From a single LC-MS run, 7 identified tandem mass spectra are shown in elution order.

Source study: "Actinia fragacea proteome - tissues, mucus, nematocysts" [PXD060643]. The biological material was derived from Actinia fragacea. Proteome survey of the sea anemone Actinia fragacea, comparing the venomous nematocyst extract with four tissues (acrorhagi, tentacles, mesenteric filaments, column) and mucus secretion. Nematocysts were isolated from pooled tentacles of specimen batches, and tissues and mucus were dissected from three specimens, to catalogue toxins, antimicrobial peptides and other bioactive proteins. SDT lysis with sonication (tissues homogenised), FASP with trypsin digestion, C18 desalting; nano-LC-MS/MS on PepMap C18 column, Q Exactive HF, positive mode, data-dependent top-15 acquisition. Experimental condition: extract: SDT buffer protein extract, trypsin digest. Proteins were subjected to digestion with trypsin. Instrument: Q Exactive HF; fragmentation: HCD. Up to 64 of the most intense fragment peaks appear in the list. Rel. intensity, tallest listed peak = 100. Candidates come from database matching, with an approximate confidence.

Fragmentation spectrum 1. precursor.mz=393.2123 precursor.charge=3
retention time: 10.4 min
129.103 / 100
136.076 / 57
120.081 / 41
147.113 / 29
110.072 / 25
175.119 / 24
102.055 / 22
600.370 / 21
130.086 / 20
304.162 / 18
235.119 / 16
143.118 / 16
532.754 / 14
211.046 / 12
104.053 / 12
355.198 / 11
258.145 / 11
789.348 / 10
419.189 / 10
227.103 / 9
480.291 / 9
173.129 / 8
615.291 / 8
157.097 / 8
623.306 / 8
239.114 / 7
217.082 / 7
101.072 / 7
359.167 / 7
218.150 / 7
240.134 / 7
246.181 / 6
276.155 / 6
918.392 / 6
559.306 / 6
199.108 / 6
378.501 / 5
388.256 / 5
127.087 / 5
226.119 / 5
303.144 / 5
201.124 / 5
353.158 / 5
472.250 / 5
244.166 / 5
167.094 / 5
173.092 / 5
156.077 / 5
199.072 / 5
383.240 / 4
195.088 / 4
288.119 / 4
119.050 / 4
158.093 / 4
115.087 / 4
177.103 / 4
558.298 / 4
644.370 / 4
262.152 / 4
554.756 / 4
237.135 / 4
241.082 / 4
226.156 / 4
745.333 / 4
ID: VGGGGSYPEKVK (prob. 0.90)
Calculated monoisotopic mass: 1176.6139 Da
Intensity explained: 38%
Bond coverage: 4 of 11
Residues whose order the peaks leave open: V1-G2, G3-Y7, P8-K10
Marked peaks:
129.103 / 100 [a2]
136.076 / 57 [imm Y]
120.081 / 41 [n/a]
147.113 / 29 [y1]
110.072 / 25 [n/a]
175.119 / 24 [n/a]
102.055 / 22 [imm E]
600.370 / 21 [y5]
130.086 / 20 [y1-NH3]
304.162 / 18 [n/a]
235.119 / 16 [n/a]
143.118 / 16 [n/a]
532.754 / 14 [n/a]
211.046 / 12 [n/a]
104.053 / 12 [n/a]
355.198 / 11 [int PEK]
258.145 / 11 [n/a]
789.348 / 10 [n/a]
419.189 / 10 [n/a]
227.103 / 9 [n/a]
480.291 / 9 [n/a]
173.129 / 8 [n/a]
615.291 / 8 [n/a]
157.097 / 8 [b2]
623.306 / 8 [n/a]
239.114 / 7 [n/a]
217.082 / 7 [n/a]
101.072 / 7 [n/a]
359.167 / 7 [n/a]
218.150 / 7 [n/a]
240.134 / 7 [n/a]
246.181 / 6 [y2]
276.155 / 6 [n/a]
918.392 / 6 [n/a]
559.306 / 6 [n/a]
199.108 / 6 [n/a]
378.501 / 5 [n/a]
388.256 / 5 [n/a]
127.087 / 5 [n/a]
226.119 / 5 [n/a]
303.144 / 5 [n/a]
201.124 / 5 [n/a]
353.158 / 5 [n/a]
472.250 / 5 [n/a]
244.166 / 5 [n/a]
167.094 / 5 [n/a]
173.092 / 5 [n/a]
156.077 / 5 [n/a]
199.072 / 5 [n/a]
383.240 / 4 [n/a]
195.088 / 4 [n/a]
288.119 / 4 [n/a]
119.050 / 4 [n/a]
158.093 / 4 [n/a]
115.087 / 4 [n/a]
177.103 / 4 [n/a]
558.298 / 4 [n/a]
644.370 / 4 [n/a]
262.152 / 4 [n/a]
554.756 / 4 [n/a]
237.135 / 4 [n/a]
241.082 / 4 [n/a]
226.156 / 4 [n/a]
745.333 / 4 [n/a]

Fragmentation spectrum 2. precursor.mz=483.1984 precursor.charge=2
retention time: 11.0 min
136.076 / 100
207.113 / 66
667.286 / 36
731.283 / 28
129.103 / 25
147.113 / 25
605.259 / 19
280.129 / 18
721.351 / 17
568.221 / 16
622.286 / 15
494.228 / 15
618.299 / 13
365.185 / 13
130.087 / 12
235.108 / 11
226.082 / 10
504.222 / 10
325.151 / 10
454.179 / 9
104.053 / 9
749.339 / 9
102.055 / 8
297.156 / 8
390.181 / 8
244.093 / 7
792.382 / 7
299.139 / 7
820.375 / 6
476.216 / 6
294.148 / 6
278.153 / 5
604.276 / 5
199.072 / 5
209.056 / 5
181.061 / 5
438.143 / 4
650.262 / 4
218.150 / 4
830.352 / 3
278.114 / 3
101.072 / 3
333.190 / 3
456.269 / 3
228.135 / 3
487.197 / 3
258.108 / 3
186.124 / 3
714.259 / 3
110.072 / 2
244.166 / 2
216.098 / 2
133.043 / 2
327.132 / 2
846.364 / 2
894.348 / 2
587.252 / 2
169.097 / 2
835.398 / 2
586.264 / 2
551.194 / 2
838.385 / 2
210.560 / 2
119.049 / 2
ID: AYYNC[+57.0215]M[+15.9949]K (prob. 0.99)
Calculated monoisotopic mass: 964.3783 Da
Intensity explained: 60%
Bond coverage: 6 of 6
Residues whose order the peaks leave open: none
Marked peaks:
136.076 / 100 [imm Y]
207.113 / 66 [a2]
667.286 / 36 [y5-CH4SO]
731.283 / 28 [y5]
129.103 / 25 [y1-H2O]
147.113 / 25 [y1]
605.259 / 19 [n/a]
280.129 / 18 [n/a]
721.351 / 17 [n/a]
568.221 / 16 [y4]
622.286 / 15 [n/a]
494.228 / 15 [n/a]
618.299 / 13 [n/a]
365.185 / 13 [n/a]
130.087 / 12 [y1-NH3]
235.108 / 11 [b2]
226.082 / 10 [n/a]
504.222 / 10 [y4-CH4SO]
325.151 / 10 [n/a]
454.179 / 9 [y3]
104.053 / 9 [imm M]
749.339 / 9 [n/a]
102.055 / 8 [n/a]
297.156 / 8 [n/a]
390.181 / 8 [y3-CH4SO]
244.093 / 7 [n/a]
792.382 / 7 [n/a]
299.139 / 7 [int YY-CO]
820.375 / 6 [n/a]
476.216 / 6 [n/a]
294.148 / 6 [y2]
278.153 / 5 [n/a]
604.276 / 5 [n/a]
199.072 / 5 [n/a]
209.056 / 5 [n/a]
181.061 / 5 [n/a]
438.143 / 4 [int YNC[+57.0215]]
650.262 / 4 [n/a]
218.150 / 4 [n/a]
830.352 / 3 [y6-CH4SO]
278.114 / 3 [int YN]
101.072 / 3 [n/a]
333.190 / 3 [n/a]
456.269 / 3 [n/a]
228.135 / 3 [n/a]
487.197 / 3 [n/a]
258.108 / 3 [n/a]
186.124 / 3 [n/a]
714.259 / 3 [y5-NH3]
110.072 / 2 [n/a]
244.166 / 2 [n/a]
216.098 / 2 [n/a]
133.043 / 2 [imm C(cam)]
327.132 / 2 [int YY]
846.364 / 2 [n/a]
894.348 / 2 [y6]
587.252 / 2 [n/a]
169.097 / 2 [n/a]
835.398 / 2 [n/a]
586.264 / 2 [n/a]
551.194 / 2 [y4-NH3]
838.385 / 2 [n/a]
210.560 / 2 [n/a]
119.049 / 2 [n/a]

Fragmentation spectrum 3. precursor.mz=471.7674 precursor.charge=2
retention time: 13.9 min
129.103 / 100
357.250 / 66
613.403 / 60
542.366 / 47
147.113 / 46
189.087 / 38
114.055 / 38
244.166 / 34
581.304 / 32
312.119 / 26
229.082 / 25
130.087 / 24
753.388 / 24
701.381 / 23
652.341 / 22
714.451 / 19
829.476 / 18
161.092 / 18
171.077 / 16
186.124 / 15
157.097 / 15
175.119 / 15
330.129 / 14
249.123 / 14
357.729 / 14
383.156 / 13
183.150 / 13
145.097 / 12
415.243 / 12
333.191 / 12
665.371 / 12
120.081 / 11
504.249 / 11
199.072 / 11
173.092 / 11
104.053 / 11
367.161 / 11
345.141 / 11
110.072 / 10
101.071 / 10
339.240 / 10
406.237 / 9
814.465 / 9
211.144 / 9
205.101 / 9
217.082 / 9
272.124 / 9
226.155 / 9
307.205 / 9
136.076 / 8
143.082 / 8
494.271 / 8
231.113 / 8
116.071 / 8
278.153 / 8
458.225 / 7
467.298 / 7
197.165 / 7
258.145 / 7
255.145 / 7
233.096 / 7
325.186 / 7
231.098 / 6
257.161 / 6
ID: [+42.0106]-ADTAGKPIK (prob. 0.99)
Calculated monoisotopic mass: 941.5182 Da
Intensity explained: 50%
Bond coverage: 6 of 8
Residues whose order the peaks leave open: G5-K6, P7-I8
Marked peaks:
129.103 / 100 [y1-H2O]
357.250 / 66 [y3]
613.403 / 60 [y6]
542.366 / 47 [y5]
147.113 / 46 [y1]
189.087 / 38 [n/a]
114.055 / 38 [b1]
244.166 / 34 [n/a]
581.304 / 32 [n/a]
312.119 / 26 [b3-H2O]
229.082 / 25 [b2]
130.087 / 24 [y1-NH3]
753.388 / 24 [n/a]
701.381 / 23 [n/a]
652.341 / 22 [n/a]
714.451 / 19 [y7]
829.476 / 18 [y8]
161.092 / 18 [n/a]
171.077 / 16 [n/a]
186.124 / 15 [n/a]
157.097 / 15 [n/a]
175.119 / 15 [n/a]
330.129 / 14 [b3]
249.123 / 14 [n/a]
357.729 / 14 [y7(2+)]
383.156 / 13 [b4-H2O]
183.150 / 13 [n/a]
145.097 / 12 [n/a]
415.243 / 12 [y8(2+)]
333.191 / 12 [n/a]
665.371 / 12 [n/a]
120.081 / 11 [n/a]
504.249 / 11 [n/a]
199.072 / 11 [n/a]
173.092 / 11 [n/a]
104.053 / 11 [n/a]
367.161 / 11 [n/a]
345.141 / 11 [int DTAG]
110.072 / 10 [n/a]
101.071 / 10 [n/a]
339.240 / 10 [y3-H2O]
406.237 / 9 [y8-H2O(2+)]
814.465 / 9 [n/a]
211.144 / 9 [n/a]
205.101 / 9 [n/a]
217.082 / 9 [n/a]
272.124 / 9 [n/a]
226.155 / 9 [n/a]
307.205 / 9 [y6(2+)]
136.076 / 8 [n/a]
143.082 / 8 [n/a]
494.271 / 8 [n/a]
231.113 / 8 [n/a]
116.071 / 8 [n/a]
278.153 / 8 [n/a]
458.225 / 7 [n/a]
467.298 / 7 [n/a]
197.165 / 7 [n/a]
258.145 / 7 [n/a]
255.145 / 7 [n/a]
233.096 / 7 [n/a]
325.186 / 7 [n/a]
231.098 / 6 [n/a]
257.161 / 6 [int AGK]

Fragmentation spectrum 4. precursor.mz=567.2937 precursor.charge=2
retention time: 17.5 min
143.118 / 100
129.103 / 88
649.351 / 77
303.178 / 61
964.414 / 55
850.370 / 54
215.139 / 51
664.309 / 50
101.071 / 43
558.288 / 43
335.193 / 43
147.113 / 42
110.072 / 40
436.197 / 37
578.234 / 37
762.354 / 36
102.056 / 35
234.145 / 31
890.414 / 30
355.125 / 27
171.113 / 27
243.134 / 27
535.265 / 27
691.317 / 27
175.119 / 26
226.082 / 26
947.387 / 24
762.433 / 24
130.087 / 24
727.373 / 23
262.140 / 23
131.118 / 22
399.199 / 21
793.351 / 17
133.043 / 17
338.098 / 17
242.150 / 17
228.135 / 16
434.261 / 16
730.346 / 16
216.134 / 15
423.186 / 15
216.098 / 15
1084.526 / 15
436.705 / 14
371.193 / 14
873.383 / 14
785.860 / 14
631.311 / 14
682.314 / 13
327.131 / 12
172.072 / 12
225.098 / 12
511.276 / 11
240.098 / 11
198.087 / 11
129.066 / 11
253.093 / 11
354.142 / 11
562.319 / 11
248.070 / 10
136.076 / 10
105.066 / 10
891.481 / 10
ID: QNEISQVTSK (prob. 0.99)
Calculated monoisotopic mass: 1132.5724 Da
Intensity explained: 34%
Bond coverage: 8 of 9
Residues whose order the peaks leave open: Q1-N2
Marked peaks:
143.118 / 100 [n/a]
129.103 / 88 [y1-H2O]
649.351 / 77 [y6]
303.178 / 61 [n/a]
964.414 / 55 [n/a]
850.370 / 54 [n/a]
215.139 / 51 [n/a]
664.309 / 50 [n/a]
101.071 / 43 [a1]
558.288 / 43 [parent-H2O(2+)]
335.193 / 43 [y3]
147.113 / 42 [y1]
110.072 / 40 [n/a]
436.197 / 37 [n/a]
578.234 / 37 [n/a]
762.354 / 36 [n/a]
102.056 / 35 [imm E]
234.145 / 31 [y2]
890.414 / 30 [n/a]
355.125 / 27 [b3-NH3]
171.113 / 27 [n/a]
243.134 / 27 [n/a]
535.265 / 27 [n/a]
691.317 / 27 [n/a]
175.119 / 26 [n/a]
226.082 / 26 [b2-NH3]
947.387 / 24 [n/a]
762.433 / 24 [y7]
130.087 / 24 [y1-NH3]
727.373 / 23 [n/a]
262.140 / 23 [n/a]
131.118 / 22 [n/a]
399.199 / 21 [n/a]
793.351 / 17 [n/a]
133.043 / 17 [n/a]
338.098 / 17 [n/a]
242.150 / 17 [n/a]
228.135 / 16 [n/a]
434.261 / 16 [y4]
730.346 / 16 [n/a]
216.134 / 15 [y2-H2O]
423.186 / 15 [n/a]
216.098 / 15 [n/a]
1084.526 / 15 [n/a]
436.705 / 14 [n/a]
371.193 / 14 [n/a]
873.383 / 14 [n/a]
785.860 / 14 [n/a]
631.311 / 14 [n/a]
682.314 / 13 [b6-H2O]
327.131 / 12 [n/a]
172.072 / 12 [n/a]
225.098 / 12 [b2-H2O]
511.276 / 11 [n/a]
240.098 / 11 [n/a]
198.087 / 11 [n/a]
129.066 / 11 [n/a]
253.093 / 11 [n/a]
354.142 / 11 [b3-H2O]
562.319 / 11 [y5]
248.070 / 10 [n/a]
136.076 / 10 [n/a]
105.066 / 10 [n/a]
891.481 / 10 [y8]

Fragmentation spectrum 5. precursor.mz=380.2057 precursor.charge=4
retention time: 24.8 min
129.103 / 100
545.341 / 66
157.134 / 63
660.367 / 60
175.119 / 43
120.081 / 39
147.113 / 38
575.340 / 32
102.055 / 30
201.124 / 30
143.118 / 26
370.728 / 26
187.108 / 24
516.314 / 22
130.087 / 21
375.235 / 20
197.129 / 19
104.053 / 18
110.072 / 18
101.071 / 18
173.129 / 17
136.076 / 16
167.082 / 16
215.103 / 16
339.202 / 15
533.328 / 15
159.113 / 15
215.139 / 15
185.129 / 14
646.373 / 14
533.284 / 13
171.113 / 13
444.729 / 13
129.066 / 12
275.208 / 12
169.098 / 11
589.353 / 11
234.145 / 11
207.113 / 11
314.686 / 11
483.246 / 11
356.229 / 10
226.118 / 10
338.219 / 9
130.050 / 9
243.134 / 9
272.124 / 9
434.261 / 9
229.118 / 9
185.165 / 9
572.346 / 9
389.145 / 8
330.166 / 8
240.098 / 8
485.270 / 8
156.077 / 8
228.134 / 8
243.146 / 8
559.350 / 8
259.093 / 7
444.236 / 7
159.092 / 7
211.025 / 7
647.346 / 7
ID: KNLEQQMEELKK (prob. 0.99)
Calculated monoisotopic mass: 1516.7919 Da
Intensity explained: 29%
Bond coverage: 6 of 11
Residues whose order the peaks leave open: K1-N2, Q5-M7, E8-L10
Marked peaks:
129.103 / 100 [y1-H2O]
545.341 / 66 [n/a]
157.134 / 63 [n/a]
660.367 / 60 [n/a]
175.119 / 43 [n/a]
120.081 / 39 [n/a]
147.113 / 38 [y1]
575.340 / 32 [n/a]
102.055 / 30 [imm E]
201.124 / 30 [n/a]
143.118 / 26 [n/a]
370.728 / 26 [n/a]
187.108 / 24 [n/a]
516.314 / 22 [n/a]
130.087 / 21 [y1-NH3]
375.235 / 20 [n/a]
197.129 / 19 [n/a]
104.053 / 18 [imm M]
110.072 / 18 [n/a]
101.071 / 18 [imm Q]
173.129 / 17 [n/a]
136.076 / 16 [n/a]
167.082 / 16 [n/a]
215.103 / 16 [n/a]
339.202 / 15 [b3-NH3]
533.328 / 15 [n/a]
159.113 / 15 [n/a]
215.139 / 15 [n/a]
185.129 / 14 [n/a]
646.373 / 14 [y5]
533.284 / 13 [n/a]
171.113 / 13 [n/a]
444.729 / 13 [y7-NH3(2+)]
129.066 / 12 [n/a]
275.208 / 12 [y2]
169.098 / 11 [n/a]
589.353 / 11 [n/a]
234.145 / 11 [n/a]
207.113 / 11 [n/a]
314.686 / 11 [y5-H2O(2+)]
483.246 / 11 [n/a]
356.229 / 10 [b3]
226.118 / 10 [b2-NH3]
338.219 / 9 [b3-H2O]
130.050 / 9 [n/a]
243.134 / 9 [n/a]
272.124 / 9 [n/a]
434.261 / 9 [n/a]
229.118 / 9 [n/a]
185.165 / 9 [n/a]
572.346 / 9 [n/a]
389.145 / 8 [n/a]
330.166 / 8 [n/a]
240.098 / 8 [n/a]
485.270 / 8 [b4]
156.077 / 8 [n/a]
228.134 / 8 [n/a]
243.146 / 8 [b2]
559.350 / 8 [n/a]
259.093 / 7 [n/a]
444.236 / 7 [y7-H2O(2+)]
159.092 / 7 [n/a]
211.025 / 7 [n/a]
647.346 / 7 [n/a]

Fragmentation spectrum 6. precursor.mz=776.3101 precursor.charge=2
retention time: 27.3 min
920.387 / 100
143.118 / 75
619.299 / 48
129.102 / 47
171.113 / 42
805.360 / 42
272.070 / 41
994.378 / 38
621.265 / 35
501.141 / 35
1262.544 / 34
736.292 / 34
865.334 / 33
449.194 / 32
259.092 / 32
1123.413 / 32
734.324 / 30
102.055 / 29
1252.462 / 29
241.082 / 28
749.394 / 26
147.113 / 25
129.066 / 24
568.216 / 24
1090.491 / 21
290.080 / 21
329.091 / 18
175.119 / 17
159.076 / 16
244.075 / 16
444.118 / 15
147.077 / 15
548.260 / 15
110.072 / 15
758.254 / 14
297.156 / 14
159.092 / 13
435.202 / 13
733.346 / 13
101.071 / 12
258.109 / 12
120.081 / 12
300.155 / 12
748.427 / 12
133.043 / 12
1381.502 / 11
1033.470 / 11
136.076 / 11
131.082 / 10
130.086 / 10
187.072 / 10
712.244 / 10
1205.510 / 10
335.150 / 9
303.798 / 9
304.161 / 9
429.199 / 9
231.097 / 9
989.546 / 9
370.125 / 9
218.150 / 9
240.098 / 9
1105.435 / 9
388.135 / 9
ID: GIEEEEEDGEMRE (prob. 0.99)
Calculated monoisotopic mass: 1550.6042 Da
Intensity explained: 30%
Bond coverage: 9 of 12
Residues whose order the peaks leave open: G1-I2, G9-E10, R12-E13
Marked peaks:
920.387 / 100 [n/a]
143.118 / 75 [a2]
619.299 / 48 [n/a]
129.102 / 47 [n/a]
171.113 / 42 [b2]
805.360 / 42 [n/a]
272.070 / 41 [n/a]
994.378 / 38 [y8]
621.265 / 35 [y5]
501.141 / 35 [n/a]
1262.544 / 34 [n/a]
736.292 / 34 [y6]
865.334 / 33 [y7]
449.194 / 32 [n/a]
259.092 / 32 [n/a]
1123.413 / 32 [y9]
734.324 / 30 [n/a]
102.055 / 29 [imm E]
1252.462 / 29 [y10]
241.082 / 28 [n/a]
749.394 / 26 [n/a]
147.113 / 25 [n/a]
129.066 / 24 [n/a]
568.216 / 24 [n/a]
1090.491 / 21 [n/a]
290.080 / 21 [n/a]
329.091 / 18 [n/a]
175.119 / 17 [n/a]
159.076 / 16 [n/a]
244.075 / 16 [n/a]
444.118 / 15 [n/a]
147.077 / 15 [n/a]
548.260 / 15 [n/a]
110.072 / 15 [n/a]
758.254 / 14 [n/a]
297.156 / 14 [n/a]
159.092 / 13 [n/a]
435.202 / 13 [y3]
733.346 / 13 [n/a]
101.071 / 12 [n/a]
258.109 / 12 [n/a]
120.081 / 12 [n/a]
300.155 / 12 [b3]
748.427 / 12 [n/a]
133.043 / 12 [n/a]
1381.502 / 11 [y11]
1033.470 / 11 [n/a]
136.076 / 11 [n/a]
131.082 / 10 [n/a]
130.086 / 10 [n/a]
187.072 / 10 [n/a]
712.244 / 10 [n/a]
1205.510 / 10 [n/a]
335.150 / 9 [n/a]
303.798 / 9 [n/a]
304.161 / 9 [y2]
429.199 / 9 [b4]
231.097 / 9 [n/a]
989.546 / 9 [n/a]
370.125 / 9 [int EEE-H2O]
218.150 / 9 [n/a]
240.098 / 9 [n/a]
1105.435 / 9 [n/a]
388.135 / 9 [int EEE]

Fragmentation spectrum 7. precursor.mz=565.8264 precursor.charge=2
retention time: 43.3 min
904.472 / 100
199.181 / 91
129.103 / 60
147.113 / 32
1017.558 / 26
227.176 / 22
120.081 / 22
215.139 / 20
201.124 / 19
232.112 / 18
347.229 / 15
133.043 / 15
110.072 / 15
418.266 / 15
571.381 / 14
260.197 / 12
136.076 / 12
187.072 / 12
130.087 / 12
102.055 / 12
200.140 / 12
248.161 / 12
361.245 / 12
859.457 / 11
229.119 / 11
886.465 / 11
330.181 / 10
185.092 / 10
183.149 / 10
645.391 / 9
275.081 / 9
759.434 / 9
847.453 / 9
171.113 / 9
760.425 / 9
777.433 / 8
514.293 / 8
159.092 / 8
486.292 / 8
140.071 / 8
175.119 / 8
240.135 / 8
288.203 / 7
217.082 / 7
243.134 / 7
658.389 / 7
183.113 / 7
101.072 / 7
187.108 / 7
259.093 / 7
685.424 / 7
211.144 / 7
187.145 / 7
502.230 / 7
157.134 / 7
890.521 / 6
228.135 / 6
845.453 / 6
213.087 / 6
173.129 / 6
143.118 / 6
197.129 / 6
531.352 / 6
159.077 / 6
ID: ILGSDNLASLK (prob. 0.99)
Calculated monoisotopic mass: 1129.6343 Da
Intensity explained: 56%
Bond coverage: 10 of 10
Residues whose order the peaks leave open: none
Marked peaks:
904.472 / 100 [y9]
199.181 / 91 [a2]
129.103 / 60 [y1-H2O]
147.113 / 32 [y1]
1017.558 / 26 [y10]
227.176 / 22 [b2]
120.081 / 22 [n/a]
215.139 / 20 [n/a]
201.124 / 19 [int SL]
232.112 / 18 [n/a]
347.229 / 15 [y3]
133.043 / 15 [n/a]
110.072 / 15 [n/a]
418.266 / 15 [y4]
571.381 / 14 [n/a]
260.197 / 12 [y2]
136.076 / 12 [n/a]
187.072 / 12 [n/a]
130.087 / 12 [y1-NH3]
102.055 / 12 [n/a]
200.140 / 12 [int NL-CO]
248.161 / 12 [n/a]
361.245 / 12 [n/a]
859.457 / 11 [n/a]
229.119 / 11 [n/a]
886.465 / 11 [y9-H2O]
330.181 / 10 [n/a]
185.092 / 10 [n/a]
183.149 / 10 [n/a]
645.391 / 9 [y6]
275.081 / 9 [n/a]
759.434 / 9 [n/a]
847.453 / 9 [y8]
171.113 / 9 [int LG]
760.425 / 9 [y7]
777.433 / 8 [n/a]
514.293 / 8 [n/a]
159.092 / 8 [n/a]
486.292 / 8 [n/a]
140.071 / 8 [n/a]
175.119 / 8 [n/a]
240.135 / 8 [n/a]
288.203 / 7 [n/a]
217.082 / 7 [n/a]
243.134 / 7 [n/a]
658.389 / 7 [n/a]
183.113 / 7 [int SL-H2O]
101.072 / 7 [n/a]
187.108 / 7 [n/a]
259.093 / 7 [n/a]
685.424 / 7 [n/a]
211.144 / 7 [n/a]
187.145 / 7 [n/a]
502.230 / 7 [n/a]
157.134 / 7 [n/a]
890.521 / 6 [n/a]
228.135 / 6 [int NL]
845.453 / 6 [n/a]
213.087 / 6 [n/a]
173.129 / 6 [int SL-CO]
143.118 / 6 [int LG-CO]
197.129 / 6 [n/a]
531.352 / 6 [y5]
159.077 / 6 [int AS]